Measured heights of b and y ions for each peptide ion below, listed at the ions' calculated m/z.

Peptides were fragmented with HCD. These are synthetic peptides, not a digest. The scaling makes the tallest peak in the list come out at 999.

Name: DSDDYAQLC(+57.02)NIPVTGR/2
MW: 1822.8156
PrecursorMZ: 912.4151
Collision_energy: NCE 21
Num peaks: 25
175.1190 20 y1
232.1404 90 y2
318.0932 10 b3
333.1881 130 y3
432.2565 20 y4
433.1201 50 b4
529.3093 999 y5
579.3084 10 y10^2+
596.1835 70 b5
642.3933 60 y6
667.2206 100 b6
696.3586 20 y12^2+
756.4363 80 y7
795.2792 90 b7
908.3632 130 b8
916.4669 260 y8
1029.5510 170 y9
1068.3939 30 b9
1157.6095 130 y10
1182.4368 30 b10
1228.6467 100 y11
1295.5209 330 b11
1391.7100 10 y12
1491.6421 10 b13
1592.6897 10 b14

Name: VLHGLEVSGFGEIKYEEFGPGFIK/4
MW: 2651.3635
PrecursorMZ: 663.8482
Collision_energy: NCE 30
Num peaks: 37
147.1128 120 y1
260.1969 110 y2
281.1734 130 y5^2+
309.6841 50 y6^2+
325.1870 60 b6^2+
350.2187 150 b3
374.7213 20 b7^2+
383.2183 30 y7^2+
407.2401 90 b4
418.2372 50 b8^2+
446.7480 50 b9^2+
464.2867 30 y4
520.3242 170 b5
561.3395 340 y5
618.3610 480 y6
649.3668 789 b6
657.8401 200 y11^2+
714.3821 190 y12^2+
748.4352 410 b7
765.4294 290 y7
778.9034 90 y13^2+
807.4141 999 y14^2+
835.4672 140 b8
879.9567 50 b16^2+
880.9484 270 y15^2+
892.4887 360 b9
894.4720 210 y8
909.4590 420 y16^2+
944.4780 130 b17^2+
952.9751 320 y17^2+
1023.5146 170 y9
1039.5571 50 b10
1186.5779 360 y10
1225.6212 40 b12
1314.6729 120 y11
1338.7052 60 b13
1427.7570 20 y12

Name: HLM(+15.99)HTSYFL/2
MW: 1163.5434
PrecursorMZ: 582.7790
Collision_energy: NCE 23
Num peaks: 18
132.1019 50 y1
251.1503 50 b2
279.1703 410 y2
318.6497 20 b5^2+
362.1658 120 b6^2+
398.1856 30 b3
442.2336 50 y3
443.6974 709 b7^2+
517.2316 999 b8^2+
529.2657 10 y4
535.2446 60 b4
630.3134 20 y5
636.2922 60 b5
723.3243 110 b6
886.3876 450 b7
914.4077 40 y7
1027.4917 30 y8
1033.4561 90 b8

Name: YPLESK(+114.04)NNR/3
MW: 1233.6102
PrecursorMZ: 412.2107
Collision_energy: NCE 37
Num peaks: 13
175.1190 380 y1
261.1234 180 b2
289.1619 400 y2
366.6910 30 y5^2+
374.2074 80 b3
403.2048 999 y3
503.2500 70 b4
536.2807 20 y8^2+
590.2820 20 b5
645.3427 90 y4
732.3748 440 y5
861.4173 569 y6
974.5014 280 y7

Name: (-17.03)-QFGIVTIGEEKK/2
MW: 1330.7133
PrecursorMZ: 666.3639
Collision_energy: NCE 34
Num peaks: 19
147.1128 70 y1
259.1077 130 b2
275.2078 220 y2
352.2029 20 y6^2+
402.7267 30 y7^2+
404.2504 140 y3
429.2133 599 b4
452.2609 90 y8^2+
508.8029 10 y9^2+
528.2817 110 b5
533.2930 50 y4
537.3137 20 y10^2+
590.3144 599 y5
629.3293 120 b6
703.3985 380 y6
804.4462 999 y7
903.5146 829 y8
1016.5986 10 y9
1073.6201 20 y10

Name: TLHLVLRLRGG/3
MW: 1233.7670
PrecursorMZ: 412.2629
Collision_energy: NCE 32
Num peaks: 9
215.1390 20 b2
352.1979 30 b3
385.7534 110 y7^2+
402.2459 20 y4
442.2954 490 y8^2+
510.8249 999 y9^2+
567.3669 100 y10^2+
770.4995 20 y7
883.5836 20 y8